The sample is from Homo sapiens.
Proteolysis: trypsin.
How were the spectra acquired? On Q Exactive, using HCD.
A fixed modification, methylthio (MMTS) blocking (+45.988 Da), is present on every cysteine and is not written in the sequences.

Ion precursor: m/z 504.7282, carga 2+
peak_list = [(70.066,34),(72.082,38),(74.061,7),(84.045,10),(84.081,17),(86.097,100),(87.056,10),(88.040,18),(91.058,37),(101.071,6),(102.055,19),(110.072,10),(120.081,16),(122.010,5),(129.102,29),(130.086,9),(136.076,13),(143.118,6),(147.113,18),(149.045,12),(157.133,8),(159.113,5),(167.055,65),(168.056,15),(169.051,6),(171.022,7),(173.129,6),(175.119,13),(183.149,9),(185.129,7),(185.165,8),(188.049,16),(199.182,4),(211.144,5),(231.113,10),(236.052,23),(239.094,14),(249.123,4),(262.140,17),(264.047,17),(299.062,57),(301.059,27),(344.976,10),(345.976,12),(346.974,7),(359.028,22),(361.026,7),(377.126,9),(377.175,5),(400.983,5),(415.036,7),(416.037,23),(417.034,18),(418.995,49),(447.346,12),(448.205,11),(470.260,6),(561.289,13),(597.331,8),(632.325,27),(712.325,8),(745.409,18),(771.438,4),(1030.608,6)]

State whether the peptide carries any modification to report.
No reportable modification.

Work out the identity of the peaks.
147.113: y1
262.140: y2
448.205: y4
561.289: y5
632.325: y6
745.409: y7
264.047: b2
129.102: y1-H2O
130.086: y1-NH3
87.056: a1
236.052: a2
84.081: Imm-K-NH3
86.097: Imm-L/I
88.040: Imm-D

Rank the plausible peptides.
NCLALADDK
Confidence: secure
Alternatives: none

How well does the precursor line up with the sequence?
Expected m/z 504.7281; deviation +0.2 ppm.

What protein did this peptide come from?
Core histone macro-H2A.1 (MACROH2A1, O75367), residues 293 to 301.